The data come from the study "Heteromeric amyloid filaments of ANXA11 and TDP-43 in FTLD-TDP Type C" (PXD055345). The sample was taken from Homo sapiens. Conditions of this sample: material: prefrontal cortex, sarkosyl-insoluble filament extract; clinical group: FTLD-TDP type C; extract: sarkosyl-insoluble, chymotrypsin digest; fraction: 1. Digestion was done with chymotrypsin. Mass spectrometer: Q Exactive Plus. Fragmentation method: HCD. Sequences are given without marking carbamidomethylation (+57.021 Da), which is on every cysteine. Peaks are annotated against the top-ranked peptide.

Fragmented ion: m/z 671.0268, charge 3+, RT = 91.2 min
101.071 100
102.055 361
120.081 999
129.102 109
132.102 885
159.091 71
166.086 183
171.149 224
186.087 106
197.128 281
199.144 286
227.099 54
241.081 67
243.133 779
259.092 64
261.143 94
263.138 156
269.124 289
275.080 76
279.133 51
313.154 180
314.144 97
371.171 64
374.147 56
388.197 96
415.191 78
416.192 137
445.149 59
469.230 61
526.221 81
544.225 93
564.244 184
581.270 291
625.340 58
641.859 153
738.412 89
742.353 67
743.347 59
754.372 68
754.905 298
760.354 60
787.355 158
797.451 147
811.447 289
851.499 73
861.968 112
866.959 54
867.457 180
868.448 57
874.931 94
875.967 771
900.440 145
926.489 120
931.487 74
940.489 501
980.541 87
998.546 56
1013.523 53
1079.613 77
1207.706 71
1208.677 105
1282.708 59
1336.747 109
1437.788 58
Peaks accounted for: y1 +L at 132.10 | y2 +E at 261.14 | y8 at 998.55 | b2 +AN at 186.09 | b3 +Q at 314.14 | b4 +T at 415.19 | b7 +EKD at 787.36 | b8 +I at 900.44 | b9 +L at 1013.52 | b11 +LR at 1282.71 | b11²⁺ at 641.86 | b13²⁺ +PE at 754.91 | b14²⁺ +L at 811.45 | b15²⁺ +E at 875.97 | b16²⁺ +E at 940.49 | y2-H2O at 243.13 | y7-H2O at 867.46 | y8-H2O at 980.54 | b5-H2O at 526.22 | b15-H2O²⁺ at 866.96 | b16-H2O²⁺ at 931.49 | internal EE-H2O at 241.08 | internal EE at 259.09 | internal PELE at 469.23 | imm. Q at 101.07 | imm. E at 102.06
Assignment: ANQTEKDILLRPELEEL [0.99]
Modified residues: none | Formula: C87H147N23O31 | Monoisotopic mass: 2010.0633 Da | Share of listed intensity explained: 51% | Source protein: NADH-cytochrome b5 reductase 3 (CYB5R3, P00387) | Protein positions: 209-225 | Residues the ladder does not order: A1-N2, E5-D7, L10-R11, P12-E13